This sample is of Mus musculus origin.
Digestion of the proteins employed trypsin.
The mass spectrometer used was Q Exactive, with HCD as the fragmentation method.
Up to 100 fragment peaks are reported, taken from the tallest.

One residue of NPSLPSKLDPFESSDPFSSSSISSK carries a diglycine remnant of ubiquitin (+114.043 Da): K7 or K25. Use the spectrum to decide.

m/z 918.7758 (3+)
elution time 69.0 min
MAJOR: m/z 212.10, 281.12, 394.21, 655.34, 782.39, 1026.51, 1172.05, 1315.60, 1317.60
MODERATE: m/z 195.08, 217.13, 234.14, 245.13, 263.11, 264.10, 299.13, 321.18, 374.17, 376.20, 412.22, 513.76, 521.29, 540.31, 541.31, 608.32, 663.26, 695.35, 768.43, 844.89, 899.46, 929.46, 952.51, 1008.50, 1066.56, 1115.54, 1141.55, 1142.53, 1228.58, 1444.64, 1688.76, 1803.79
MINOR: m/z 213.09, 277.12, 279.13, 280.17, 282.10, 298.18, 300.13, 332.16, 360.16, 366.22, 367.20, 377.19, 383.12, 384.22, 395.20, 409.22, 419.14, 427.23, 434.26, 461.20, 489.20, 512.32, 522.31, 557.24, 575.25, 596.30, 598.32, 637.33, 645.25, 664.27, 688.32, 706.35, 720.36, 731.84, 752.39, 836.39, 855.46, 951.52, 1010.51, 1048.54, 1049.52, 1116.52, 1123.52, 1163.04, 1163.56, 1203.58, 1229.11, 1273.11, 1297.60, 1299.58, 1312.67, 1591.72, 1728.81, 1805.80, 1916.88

The modified residue is K7: NPSLPSK[+114.0429]LDPFESSDPFSSSSISSK. Fits K7, not K25: y8 at 782.39, y10 at 1026.51 and y13 at 1315.60.

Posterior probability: 99%
Peak annotations: 195.08 = b2-NH3, 212.10 = b2, 213.09 = DP internal, 217.13 = PF-CO internal, 234.14 = y2, 245.13 = PF internal, 277.12 = FE internal, 280.17 = PSL-H2O internal, 281.12 = b3-H2O, 282.10 = b3-NH3, 298.18 = PSL internal, 299.13 = b3, 321.18 = y3, 332.16 = PFS internal, 360.16 = DPF internal, 374.17 = PFE internal, 384.22 = a4, 394.21 = b4-H2O, 395.20 = b4-NH3, 409.22 = PSK[+114.0429]-H2O internal, 412.22 = b4, 419.14 = ESSD internal, 427.23 = PSK[+114.0429] internal, 434.26 = y4, 461.20 = PFES internal, 489.20 = DPFE internal, 513.76 = y10^2, 521.29 = y5, 540.31 = LPSK[+114.0429] internal, 596.30 = b6, 608.32 = y6, 655.34 = PSK[+114.0429]LD internal, 663.26 = PFESSD internal, 695.35 = y7, 720.36 = b12^2, 752.39 = PSK[+114.0429]LDP internal, 782.39 = y8, 836.39 = y16-NH3^2, 844.89 = y16^2, 929.46 = y9, 951.52 = b8, 1008.50 = y10-H2O, 1026.51 = y10, 1048.54 = b9-H2O, 1049.52 = b9-NH3, 1066.56 = b9, 1123.52 = y20^2, 1141.55 = y11, 1163.04 = y21-H2O^2, 1172.05 = y21^2, 1228.58 = y12, 1297.60 = y13-H2O, 1315.60 = y13, 1444.64 = y14, 1591.72 = y15, 1688.76 = y16, 1728.81 = b15, 1803.79 = y17, 1916.88 = y18